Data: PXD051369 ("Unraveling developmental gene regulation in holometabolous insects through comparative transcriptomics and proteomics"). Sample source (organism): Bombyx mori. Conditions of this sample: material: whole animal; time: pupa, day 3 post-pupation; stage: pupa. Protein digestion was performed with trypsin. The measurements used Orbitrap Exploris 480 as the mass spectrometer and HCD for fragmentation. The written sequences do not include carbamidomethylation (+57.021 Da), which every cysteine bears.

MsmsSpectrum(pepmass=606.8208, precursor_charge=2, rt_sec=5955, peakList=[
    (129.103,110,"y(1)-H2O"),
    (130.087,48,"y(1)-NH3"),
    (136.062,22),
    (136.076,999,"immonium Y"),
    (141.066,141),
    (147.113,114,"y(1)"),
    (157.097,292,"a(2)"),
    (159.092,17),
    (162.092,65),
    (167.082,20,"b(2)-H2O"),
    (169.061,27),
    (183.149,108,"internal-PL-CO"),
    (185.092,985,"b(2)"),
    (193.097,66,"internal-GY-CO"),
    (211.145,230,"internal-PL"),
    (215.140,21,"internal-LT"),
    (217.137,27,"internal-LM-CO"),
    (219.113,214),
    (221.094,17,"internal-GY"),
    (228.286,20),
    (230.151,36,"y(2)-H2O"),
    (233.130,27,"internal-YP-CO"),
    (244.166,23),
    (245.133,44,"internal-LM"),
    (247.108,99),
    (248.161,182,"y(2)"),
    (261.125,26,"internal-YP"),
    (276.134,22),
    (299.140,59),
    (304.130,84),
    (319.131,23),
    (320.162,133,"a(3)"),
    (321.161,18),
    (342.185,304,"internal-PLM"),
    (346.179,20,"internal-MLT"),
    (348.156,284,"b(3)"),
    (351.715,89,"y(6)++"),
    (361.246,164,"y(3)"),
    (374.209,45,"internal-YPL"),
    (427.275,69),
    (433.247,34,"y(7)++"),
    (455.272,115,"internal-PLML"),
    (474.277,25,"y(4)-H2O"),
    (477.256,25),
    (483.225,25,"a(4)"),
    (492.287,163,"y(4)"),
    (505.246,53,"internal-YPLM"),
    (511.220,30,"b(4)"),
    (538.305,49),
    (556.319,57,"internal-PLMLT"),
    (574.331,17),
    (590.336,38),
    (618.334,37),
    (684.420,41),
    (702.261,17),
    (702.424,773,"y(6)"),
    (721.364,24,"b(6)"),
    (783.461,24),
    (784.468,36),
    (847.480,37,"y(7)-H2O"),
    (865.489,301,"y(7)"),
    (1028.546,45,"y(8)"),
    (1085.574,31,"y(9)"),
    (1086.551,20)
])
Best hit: [Delta:H(2)C(2)]-TGYYPLMLTK
Confidence in the match: 85%
Also possible: another sequence or form (confidence 15%)
Mods: an acetaldehyde adduct on the N-terminus | Error: +0.8 ppm | Explained intensity: 83% | Cleavages seen: 8 of 9